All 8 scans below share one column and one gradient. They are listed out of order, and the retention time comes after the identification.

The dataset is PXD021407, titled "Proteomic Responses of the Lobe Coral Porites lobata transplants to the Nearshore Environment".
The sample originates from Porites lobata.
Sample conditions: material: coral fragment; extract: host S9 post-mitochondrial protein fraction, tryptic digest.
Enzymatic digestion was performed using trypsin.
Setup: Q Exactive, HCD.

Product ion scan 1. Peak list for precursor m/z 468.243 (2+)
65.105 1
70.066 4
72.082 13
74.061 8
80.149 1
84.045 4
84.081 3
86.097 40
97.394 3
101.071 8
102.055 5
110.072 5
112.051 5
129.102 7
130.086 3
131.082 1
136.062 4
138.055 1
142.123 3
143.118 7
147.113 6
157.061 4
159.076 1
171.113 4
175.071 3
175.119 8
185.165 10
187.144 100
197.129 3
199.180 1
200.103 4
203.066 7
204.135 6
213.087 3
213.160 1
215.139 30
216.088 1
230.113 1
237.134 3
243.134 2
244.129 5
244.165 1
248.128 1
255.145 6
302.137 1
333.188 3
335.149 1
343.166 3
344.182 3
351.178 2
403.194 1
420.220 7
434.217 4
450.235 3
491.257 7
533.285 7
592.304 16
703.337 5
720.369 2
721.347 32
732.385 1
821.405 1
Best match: TLETASGTR
Confidence in the match: secure, 99%
Not ruled out: n/a
Fragment matches: 74.06 [a1], 84.05 [immonium E-H2O], 86.10 [immonium L/I], 102.06 [immonium E], 131.08 [int AS-CO], 159.08 [int AS], 175.12 [y1], 187.14 [a2], 197.13 [b2-H2O], 215.14 [b2], 243.13 [int LE], 302.14 [int ETA], 333.19 [y3], 344.18 [b3], 403.19 [y4-NH3], 420.22 [y4], 491.26 [y5], 592.30 [y6], 703.34 [y7-H2O], 721.35 [y7]
tR = 19.2 min

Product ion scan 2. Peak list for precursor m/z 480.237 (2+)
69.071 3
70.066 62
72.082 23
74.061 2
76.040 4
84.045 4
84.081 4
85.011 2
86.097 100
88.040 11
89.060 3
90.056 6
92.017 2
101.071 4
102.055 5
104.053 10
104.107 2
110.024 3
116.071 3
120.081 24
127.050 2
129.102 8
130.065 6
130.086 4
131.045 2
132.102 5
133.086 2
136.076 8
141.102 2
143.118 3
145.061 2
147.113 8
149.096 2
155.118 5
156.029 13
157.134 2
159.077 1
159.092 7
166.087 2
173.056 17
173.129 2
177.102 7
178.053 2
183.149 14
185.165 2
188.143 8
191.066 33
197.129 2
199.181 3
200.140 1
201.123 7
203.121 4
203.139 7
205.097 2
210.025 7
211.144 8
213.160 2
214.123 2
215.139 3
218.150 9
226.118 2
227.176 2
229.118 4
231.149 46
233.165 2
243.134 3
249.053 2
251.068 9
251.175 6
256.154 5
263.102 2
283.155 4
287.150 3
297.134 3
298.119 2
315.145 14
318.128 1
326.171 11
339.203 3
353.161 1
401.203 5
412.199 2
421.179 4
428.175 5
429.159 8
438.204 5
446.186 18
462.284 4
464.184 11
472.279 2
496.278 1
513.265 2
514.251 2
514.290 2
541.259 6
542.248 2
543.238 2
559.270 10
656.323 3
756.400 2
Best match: QWMIPIDG
Confidence in the match: secure, 99%
Not ruled out: n/a
Fragment matches: 70.07 [immonium P], 76.04 [y1], 84.05 [immonium Q-NH3], 86.10 [immonium L/I], 88.04 [immonium D], 101.07 [a1], 104.05 [immonium M], 159.09 [immonium W], 173.06 [y2-H2O], 183.15 [int IP-CO], 191.07 [y2], 201.12 [int ID-CO], 211.14 [int IP], 229.12 [int ID], 287.15 [a2], 297.13 [b2-H2O], 298.12 [b2-NH3], 315.15 [b2], 318.13 [int WM], 326.17 [int PID], 401.20 [y4], 428.18 [b3-H2O], 429.16 [b3-NH3], 446.19 [b3], 496.28 [y5-H2O], 514.29 [y5], 541.26 [b4-H2O], 542.25 [b4-NH3], 559.27 [b4], 656.32 [b5]
tR = 76.8 min

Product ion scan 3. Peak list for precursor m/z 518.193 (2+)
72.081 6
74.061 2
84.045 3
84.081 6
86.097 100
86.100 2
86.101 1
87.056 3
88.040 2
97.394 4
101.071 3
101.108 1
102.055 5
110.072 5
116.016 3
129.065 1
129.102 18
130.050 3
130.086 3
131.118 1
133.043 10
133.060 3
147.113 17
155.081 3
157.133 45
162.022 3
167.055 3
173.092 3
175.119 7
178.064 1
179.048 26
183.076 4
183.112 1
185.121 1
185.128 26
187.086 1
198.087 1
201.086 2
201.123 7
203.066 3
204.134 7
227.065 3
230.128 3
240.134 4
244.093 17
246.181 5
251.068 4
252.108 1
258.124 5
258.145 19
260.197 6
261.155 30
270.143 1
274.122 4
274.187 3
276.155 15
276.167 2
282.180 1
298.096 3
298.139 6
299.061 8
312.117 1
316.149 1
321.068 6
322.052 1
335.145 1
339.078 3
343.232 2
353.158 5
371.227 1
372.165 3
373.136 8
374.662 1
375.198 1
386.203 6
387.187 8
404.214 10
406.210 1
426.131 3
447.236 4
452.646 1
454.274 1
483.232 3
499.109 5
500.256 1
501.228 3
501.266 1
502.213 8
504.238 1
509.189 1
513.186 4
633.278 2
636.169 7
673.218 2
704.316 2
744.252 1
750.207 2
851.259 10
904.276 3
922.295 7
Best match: LATNHC[Carbamidomethyl]C[Carbamidomethyl]C[Carbamidomethyl]
Confidence in the match: secure, 99%
Not ruled out: n/a
Fragment matches: 74.06 [immonium T], 86.10 [immonium L/I], 87.06 [immonium N], 110.07 [immonium H], 133.04 [immonium C(cam)], 157.13 [a2], 179.05 [y1], 185.13 [b2], 321.07 [y2-H2O], 335.15 [int TNH-H2O], 339.08 [y2], 353.16 [int TNH], 426.13 [y6²⁺], 452.65 [y7-H2O²⁺], 499.11 [y3], 509.19 [prec-H2O²⁺], 513.19 [int TNHC[Carbamidomethyl]], 636.17 [y4], 750.21 [y5], 851.26 [y6], 904.28 [y7-H2O], 922.30 [y7]
tR = 16.4 min

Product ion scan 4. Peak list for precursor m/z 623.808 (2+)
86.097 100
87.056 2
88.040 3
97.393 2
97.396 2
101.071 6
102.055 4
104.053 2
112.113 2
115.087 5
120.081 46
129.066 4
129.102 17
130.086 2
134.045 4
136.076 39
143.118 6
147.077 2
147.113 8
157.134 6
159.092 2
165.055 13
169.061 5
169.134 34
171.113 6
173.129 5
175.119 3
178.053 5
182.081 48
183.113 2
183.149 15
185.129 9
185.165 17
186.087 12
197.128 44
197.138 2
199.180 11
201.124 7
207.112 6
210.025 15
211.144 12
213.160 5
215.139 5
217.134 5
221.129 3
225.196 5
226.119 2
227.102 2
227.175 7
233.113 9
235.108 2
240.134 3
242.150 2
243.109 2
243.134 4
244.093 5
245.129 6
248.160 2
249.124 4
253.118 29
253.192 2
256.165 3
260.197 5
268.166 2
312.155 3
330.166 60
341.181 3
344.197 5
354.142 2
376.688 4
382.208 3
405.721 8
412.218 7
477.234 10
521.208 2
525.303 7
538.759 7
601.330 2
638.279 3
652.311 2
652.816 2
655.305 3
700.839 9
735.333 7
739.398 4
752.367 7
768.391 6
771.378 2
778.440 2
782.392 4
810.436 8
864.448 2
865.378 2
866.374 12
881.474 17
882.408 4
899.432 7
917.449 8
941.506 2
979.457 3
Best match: GQGQGQLTFPVD
Confidence in the match: secure, 99%
Not ruled out: n/a
Fragment matches: 86.10 [immonium L/I], 88.04 [immonium D], 101.07 [immonium Q], 120.08 [immonium F], 134.05 [y1], 169.06 [b2-NH3], 186.09 [b2], 233.11 [y2], 243.11 [b3], 312.16 [y3-H2O], 330.17 [y3], 344.20 [int FPV], 354.14 [b4-NH3], 477.23 [y4], 652.31 [b7-NH3], 752.37 [b8-H2O], 899.43 [b9-H2O], 917.45 [b9]
tR = 59.9 min

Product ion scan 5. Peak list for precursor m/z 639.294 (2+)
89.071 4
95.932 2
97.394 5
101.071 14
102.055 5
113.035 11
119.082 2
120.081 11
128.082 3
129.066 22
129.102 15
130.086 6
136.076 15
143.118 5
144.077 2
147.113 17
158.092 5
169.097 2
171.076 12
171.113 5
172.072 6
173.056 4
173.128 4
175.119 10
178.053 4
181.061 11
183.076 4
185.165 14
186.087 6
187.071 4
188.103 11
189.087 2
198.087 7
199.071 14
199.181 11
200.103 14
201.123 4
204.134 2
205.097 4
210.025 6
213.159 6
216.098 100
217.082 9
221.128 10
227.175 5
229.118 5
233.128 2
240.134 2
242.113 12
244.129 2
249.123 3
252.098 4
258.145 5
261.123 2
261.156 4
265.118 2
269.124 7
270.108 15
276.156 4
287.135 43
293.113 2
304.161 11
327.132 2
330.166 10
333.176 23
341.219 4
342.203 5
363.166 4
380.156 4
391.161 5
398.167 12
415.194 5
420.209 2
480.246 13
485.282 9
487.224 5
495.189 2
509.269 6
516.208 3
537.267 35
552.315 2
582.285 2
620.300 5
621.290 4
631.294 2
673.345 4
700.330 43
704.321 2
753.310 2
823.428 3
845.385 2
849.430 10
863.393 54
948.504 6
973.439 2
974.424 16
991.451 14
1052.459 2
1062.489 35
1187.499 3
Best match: TNAQYYGFGEK
Confidence in the match: secure, 99%
Not ruled out: n/a
Fragment matches: 101.07 [immonium Q], 102.06 [immonium E], 120.08 [immonium F], 129.10 [y1-H2O], 130.09 [y1-NH3], 136.08 [immonium Y], 147.11 [y1], 158.09 [int NA-CO], 186.09 [int NA], 187.07 [int GE], 188.10 [a2], 198.09 [b2-H2O], 199.07 [b2-NH3], 200.10 [int AQ], 205.10 [int GF], 216.10 [b2], 258.15 [y2-H2O], 269.12 [b3-H2O], 270.11 [b3-NH3], 276.16 [y2], 287.14 [b3], 327.13 [int YY], 333.18 [y3], 363.17 [int AQY], 391.16 [int GFGE], 398.17 [b4-NH3], 415.19 [b4], 480.25 [y4], 487.22 [y8-H2O²⁺], 537.27 [y5], 700.33 [y6], 845.39 [y7-H2O], 863.39 [y7], 973.44 [y8-H2O], 974.42 [y8-NH3], 991.45 [y8], 1062.49 [y9]
tR = 44.0 min

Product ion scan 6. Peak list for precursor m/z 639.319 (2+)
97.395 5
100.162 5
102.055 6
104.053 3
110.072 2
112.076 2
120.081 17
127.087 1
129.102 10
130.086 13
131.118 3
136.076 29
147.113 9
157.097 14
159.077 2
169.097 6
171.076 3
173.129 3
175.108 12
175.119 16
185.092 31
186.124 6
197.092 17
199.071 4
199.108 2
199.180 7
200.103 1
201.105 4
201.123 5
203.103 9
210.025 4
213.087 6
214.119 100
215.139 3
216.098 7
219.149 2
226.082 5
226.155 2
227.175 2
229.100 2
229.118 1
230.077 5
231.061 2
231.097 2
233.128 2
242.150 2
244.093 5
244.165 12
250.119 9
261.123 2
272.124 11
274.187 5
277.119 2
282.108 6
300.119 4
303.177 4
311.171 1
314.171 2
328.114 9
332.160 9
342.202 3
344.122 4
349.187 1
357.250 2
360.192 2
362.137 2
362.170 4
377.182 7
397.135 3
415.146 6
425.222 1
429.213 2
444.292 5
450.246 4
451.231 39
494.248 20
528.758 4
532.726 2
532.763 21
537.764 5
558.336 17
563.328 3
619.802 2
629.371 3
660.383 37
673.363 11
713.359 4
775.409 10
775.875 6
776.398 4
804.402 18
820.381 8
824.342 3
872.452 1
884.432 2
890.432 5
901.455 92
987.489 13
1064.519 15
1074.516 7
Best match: VNYPMDNGIVR
Confidence in the match: secure, 99%
Not ruled out: n/a
Fragment matches: 104.05 [immonium M], 136.08 [immonium Y], 175.12 [y1], 186.12 [a2], 197.09 [b2-NH3], 201.11 [int PM-CO], 214.12 [b2], 229.10 [int PM], 230.08 [int DN], 233.13 [int YP-CO], 261.12 [int YP], 274.19 [y2], 349.19 [a3], 377.18 [b3], 444.29 [y4], 451.23 [y8²⁺], 532.76 [y9²⁺], 558.34 [y5], 673.36 [y6], 804.40 [y7], 884.43 [y8-NH3], 901.46 [y8], 1064.52 [y9]
tR = 48.3 min

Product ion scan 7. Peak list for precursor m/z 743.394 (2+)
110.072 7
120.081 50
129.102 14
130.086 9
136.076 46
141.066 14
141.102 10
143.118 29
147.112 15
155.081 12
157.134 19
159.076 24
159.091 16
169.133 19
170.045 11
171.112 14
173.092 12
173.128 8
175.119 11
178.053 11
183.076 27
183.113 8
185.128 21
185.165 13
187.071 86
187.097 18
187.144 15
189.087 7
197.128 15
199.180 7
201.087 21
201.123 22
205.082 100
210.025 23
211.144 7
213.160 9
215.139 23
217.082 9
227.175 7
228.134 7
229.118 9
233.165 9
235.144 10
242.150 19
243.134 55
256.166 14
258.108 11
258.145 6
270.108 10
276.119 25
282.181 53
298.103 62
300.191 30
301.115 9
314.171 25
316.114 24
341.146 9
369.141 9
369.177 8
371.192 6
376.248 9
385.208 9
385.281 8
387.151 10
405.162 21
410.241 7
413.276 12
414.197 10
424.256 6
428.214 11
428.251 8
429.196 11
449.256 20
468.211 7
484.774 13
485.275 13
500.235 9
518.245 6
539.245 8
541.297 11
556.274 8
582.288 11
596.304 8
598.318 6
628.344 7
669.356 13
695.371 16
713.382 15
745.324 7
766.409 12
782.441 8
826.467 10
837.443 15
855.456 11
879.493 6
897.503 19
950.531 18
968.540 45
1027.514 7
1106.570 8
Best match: LSVIQGDIAAIEADA
Confidence in the match: secure, 99%
Not ruled out: n/a
Fragment matches: 173.13 [a2], 183.11 [b2-H2O], 187.07 [y2-H2O], 201.12 [b2], 205.08 [y2], 256.17 [int IAA], 258.11 [y3-H2O], 276.12 [y3], 282.18 [b3-H2O], 298.10 [int EAD-H2O], 300.19 [b3], 301.12 [int QGD], 314.17 [int AIE], 316.11 [int EAD], 371.19 [int DIAA], 385.21 [int AAIE], 385.28 [a4], 387.15 [y4-H2O], 405.16 [y4], 413.28 [b4], 414.20 [int IQGD], 428.25 [int SVIQ], 429.20 [int IEAD], 500.24 [y5-H2O], 518.25 [y5], 695.37 [b7-H2O], 713.38 [b7], 826.47 [b8], 879.49 [b9-H2O], 897.50 [b9], 950.53 [b10-H2O], 968.54 [b10]
tR = 84.6 min

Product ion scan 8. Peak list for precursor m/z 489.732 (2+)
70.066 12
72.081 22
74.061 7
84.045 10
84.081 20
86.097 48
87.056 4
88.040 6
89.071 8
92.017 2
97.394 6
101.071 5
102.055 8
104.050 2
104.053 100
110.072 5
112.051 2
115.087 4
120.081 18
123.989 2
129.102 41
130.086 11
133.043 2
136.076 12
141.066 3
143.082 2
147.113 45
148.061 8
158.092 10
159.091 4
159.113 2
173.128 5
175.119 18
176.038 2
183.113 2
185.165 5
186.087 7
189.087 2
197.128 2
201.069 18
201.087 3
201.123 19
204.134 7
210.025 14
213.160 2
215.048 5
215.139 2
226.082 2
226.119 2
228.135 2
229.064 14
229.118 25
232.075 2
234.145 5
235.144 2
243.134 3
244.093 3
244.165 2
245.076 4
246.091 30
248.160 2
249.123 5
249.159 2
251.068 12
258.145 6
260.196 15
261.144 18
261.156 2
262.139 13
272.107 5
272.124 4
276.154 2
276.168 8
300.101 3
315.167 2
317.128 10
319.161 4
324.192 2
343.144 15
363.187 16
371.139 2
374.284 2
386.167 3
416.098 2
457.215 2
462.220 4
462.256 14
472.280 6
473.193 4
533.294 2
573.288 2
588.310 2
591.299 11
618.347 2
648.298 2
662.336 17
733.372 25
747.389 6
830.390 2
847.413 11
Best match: MNAAEVTDK
Confidence in the match: secure, 99%
Not ruled out: n/a
Fragment matches: 72.08 [immonium V], 74.06 [immonium T], 84.05 [immonium E-H2O], 84.08 [immonium K-NH3], 87.06 [immonium N], 88.04 [immonium D], 102.06 [immonium E], 104.05 [immonium M], 129.10 [y1-H2O], 130.09 [y1-NH3], 147.11 [y1], 229.06 [b2-NH3], 246.09 [b2], 262.14 [y2], 272.12 [int AAE], 300.10 [b3-NH3], 317.13 [b3], 363.19 [y3], 371.14 [b4-NH3], 386.17 [int NAAE], 462.26 [y4], 573.29 [y5-H2O], 591.30 [y5], 662.34 [y6], 733.37 [y7], 830.39 [y8-NH3], 847.41 [y8]
tR = 25.2 min